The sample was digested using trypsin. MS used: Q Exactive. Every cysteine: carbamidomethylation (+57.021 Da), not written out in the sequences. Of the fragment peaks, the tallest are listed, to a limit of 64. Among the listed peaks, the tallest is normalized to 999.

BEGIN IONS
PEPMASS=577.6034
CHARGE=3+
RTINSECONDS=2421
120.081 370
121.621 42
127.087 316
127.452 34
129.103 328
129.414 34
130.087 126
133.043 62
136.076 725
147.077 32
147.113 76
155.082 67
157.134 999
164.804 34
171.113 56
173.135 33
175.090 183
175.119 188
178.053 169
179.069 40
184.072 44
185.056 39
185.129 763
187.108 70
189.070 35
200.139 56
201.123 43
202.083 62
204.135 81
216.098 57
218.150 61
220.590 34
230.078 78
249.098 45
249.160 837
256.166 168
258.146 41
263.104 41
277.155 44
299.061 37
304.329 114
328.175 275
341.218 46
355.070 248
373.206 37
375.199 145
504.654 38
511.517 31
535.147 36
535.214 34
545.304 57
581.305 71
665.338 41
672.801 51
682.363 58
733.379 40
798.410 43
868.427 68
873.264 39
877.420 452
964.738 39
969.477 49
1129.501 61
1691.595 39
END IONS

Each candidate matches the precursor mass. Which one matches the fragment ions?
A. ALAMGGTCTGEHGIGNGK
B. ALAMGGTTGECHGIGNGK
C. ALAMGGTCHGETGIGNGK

A, peptide ALAMGGTCTGEHGIGNGK.

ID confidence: 0.99
Peak labels: 147.113 y1, 204.135 y2, 375.199 y4, 545.304 y6, 682.363 y7, 868.427 y9, 969.477 y10, 1129.501 y11, 672.801 y14++, 185.129 b2, 256.166 b3, 129.103 y1-H2O, 130.087 y1-NH3, 187.108 y2-NH3, 665.338 y7-NH3, 157.134 a2, 216.098 internal-GGT, 133.043 imm. C(cam)